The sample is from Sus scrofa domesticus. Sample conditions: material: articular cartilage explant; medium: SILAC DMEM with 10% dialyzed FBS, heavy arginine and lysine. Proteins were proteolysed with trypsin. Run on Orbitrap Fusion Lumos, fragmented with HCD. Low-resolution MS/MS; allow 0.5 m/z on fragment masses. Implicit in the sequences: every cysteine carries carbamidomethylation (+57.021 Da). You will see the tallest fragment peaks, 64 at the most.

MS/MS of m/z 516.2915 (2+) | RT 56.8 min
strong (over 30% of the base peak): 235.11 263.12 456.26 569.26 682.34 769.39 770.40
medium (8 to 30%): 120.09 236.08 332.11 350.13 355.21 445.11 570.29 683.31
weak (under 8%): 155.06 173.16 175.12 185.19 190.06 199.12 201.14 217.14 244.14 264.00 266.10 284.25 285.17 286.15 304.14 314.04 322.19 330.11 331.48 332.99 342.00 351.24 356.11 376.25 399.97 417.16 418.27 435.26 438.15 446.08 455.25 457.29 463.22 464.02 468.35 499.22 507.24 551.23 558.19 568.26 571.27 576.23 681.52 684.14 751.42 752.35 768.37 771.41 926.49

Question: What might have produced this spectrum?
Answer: DFSLLTAVR[Label:13C(6)15N(4)] (almost certain, 99%)

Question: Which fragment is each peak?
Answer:
185.19 y1 +R[Label:13C(6)15N(4)]
284.25 y2 +V
355.21 y3 +A
456.26 y4 +T
569.26 y5 +L
682.34 y6 +L
769.39 y7 +S
263.12 b2 +DF
350.13 b3 +S
463.22 b4 +L
551.23 y5-H2O
751.42 y7-H2O
332.11 b3-H2O
445.11 b4-H2O
235.11 a2
507.24 precursor-H2O++
120.09 imm. F
351.24 b3 iso1
356.11 y3 iso1
446.08 b4-H2O iso1
457.29 y4 iso1
570.29 y5 iso1
683.31 y6 iso1
770.40 y7 iso1

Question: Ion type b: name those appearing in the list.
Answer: b2, b3 and b4.